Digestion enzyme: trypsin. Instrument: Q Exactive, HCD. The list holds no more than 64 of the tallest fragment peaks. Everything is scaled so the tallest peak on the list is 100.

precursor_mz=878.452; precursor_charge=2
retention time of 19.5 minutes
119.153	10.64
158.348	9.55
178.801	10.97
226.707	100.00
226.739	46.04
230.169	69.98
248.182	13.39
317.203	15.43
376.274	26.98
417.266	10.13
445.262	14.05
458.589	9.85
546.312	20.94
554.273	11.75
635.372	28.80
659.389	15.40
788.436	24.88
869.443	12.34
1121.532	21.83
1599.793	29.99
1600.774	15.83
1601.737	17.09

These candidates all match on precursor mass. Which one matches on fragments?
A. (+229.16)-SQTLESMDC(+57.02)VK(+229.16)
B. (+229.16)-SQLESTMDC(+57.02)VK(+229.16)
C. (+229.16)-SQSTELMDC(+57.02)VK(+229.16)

A
Tally of matched b and y ions: 8 for A, 5 for B and 5 for C.

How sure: 0.99
Peak annotations:
230.169: cleaved tag
635.372: y3
376.274: y1
788.436: b5
1121.532: b8
546.312: b3
317.203: b1
659.389: b4
445.262: b2
869.443: parent-H2O^2
417.266: a2